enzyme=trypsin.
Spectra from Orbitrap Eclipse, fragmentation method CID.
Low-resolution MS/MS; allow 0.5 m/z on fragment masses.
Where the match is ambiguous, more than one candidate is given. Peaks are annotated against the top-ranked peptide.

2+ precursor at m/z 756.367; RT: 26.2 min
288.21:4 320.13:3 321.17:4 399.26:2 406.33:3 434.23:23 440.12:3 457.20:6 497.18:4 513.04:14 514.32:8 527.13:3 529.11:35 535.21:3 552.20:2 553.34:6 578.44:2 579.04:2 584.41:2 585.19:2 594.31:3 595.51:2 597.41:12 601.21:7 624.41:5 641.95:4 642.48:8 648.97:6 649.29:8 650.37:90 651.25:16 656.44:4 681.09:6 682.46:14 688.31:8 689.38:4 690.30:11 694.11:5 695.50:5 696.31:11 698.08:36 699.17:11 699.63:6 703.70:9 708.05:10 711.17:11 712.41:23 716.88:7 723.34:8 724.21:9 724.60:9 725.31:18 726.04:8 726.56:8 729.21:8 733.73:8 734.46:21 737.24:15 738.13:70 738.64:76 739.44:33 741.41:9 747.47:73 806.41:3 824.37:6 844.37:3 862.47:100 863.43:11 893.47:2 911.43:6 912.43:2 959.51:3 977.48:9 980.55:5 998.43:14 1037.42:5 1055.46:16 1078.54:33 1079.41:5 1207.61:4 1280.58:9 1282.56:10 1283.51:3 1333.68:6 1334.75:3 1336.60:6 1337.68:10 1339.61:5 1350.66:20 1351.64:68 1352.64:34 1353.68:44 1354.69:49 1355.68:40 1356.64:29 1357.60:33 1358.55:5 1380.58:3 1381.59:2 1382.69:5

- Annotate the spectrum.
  {"y(4)+": 457.20, "y(5)+": 514.32, "y(7)+": 688.31, "y(9)+": 862.47, "y(10)+": 977.48, "y(11)+": 1078.54, "b(1)+": 434.23, "b(3)+": 650.37, "b(4)+": 737.24, "b(5)+": 824.37, "b(6)+": 911.43, "b(7)+": 998.43, "b(8)+": 1055.46, "b(10)+": 1280.58, "b(11)+": 1337.68, "y(5)-NH3+": 497.18, "y(9)-H2O+": 844.37, "y(10)-H2O+": 959.51, "b(5)-H2O+": 806.41, "b(6)-H2O+": 893.47, "b(7)-H2O+": 980.55, "b(8)-H2O+": 1037.42, "a(1)+": 406.33, "prec-H2O++": 747.47, "b(3)+ isotope": 651.25, "y(7)+ isotope": 689.38, "y(9)+ isotope": 863.43, "b(6)+ isotope": 912.43, "y(11)+ isotope": 1079.41}

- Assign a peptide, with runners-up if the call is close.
  (+304.21)-ETDSSSSGPQGR, near certain

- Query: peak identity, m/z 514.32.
  The m/z 514.32 peak is y(5)+, meaning the last 5 residues (GPQGR), charge 1+.

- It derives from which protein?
  Peptidoglycan binding domain-containing protein (J4032_05995, A0ABY3WK40), residues 4 to 15; number of other genes with the same peptide: 1.

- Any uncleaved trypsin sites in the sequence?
  Missed cleavages: none.